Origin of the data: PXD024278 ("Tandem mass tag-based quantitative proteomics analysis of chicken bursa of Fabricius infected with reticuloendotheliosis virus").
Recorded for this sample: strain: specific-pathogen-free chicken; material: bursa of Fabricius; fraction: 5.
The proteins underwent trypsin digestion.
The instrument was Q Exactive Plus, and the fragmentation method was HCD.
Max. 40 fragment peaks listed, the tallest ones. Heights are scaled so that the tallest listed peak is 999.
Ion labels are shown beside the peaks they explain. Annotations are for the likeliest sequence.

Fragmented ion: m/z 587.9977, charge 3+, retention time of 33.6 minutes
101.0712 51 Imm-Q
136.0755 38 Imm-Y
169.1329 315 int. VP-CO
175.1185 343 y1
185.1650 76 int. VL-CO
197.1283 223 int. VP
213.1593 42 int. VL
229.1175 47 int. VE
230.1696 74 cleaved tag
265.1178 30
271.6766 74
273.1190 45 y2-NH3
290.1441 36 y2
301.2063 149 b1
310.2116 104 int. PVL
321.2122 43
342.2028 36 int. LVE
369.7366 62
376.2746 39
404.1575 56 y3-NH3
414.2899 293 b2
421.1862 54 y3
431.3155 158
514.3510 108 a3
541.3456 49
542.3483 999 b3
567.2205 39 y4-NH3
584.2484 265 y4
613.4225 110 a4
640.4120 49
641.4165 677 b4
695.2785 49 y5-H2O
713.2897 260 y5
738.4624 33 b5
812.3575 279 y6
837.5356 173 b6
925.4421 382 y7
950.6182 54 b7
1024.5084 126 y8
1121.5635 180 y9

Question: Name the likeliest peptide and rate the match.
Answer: [TMT6plex]-ALQVPVLVEYMDR (prob. 99%)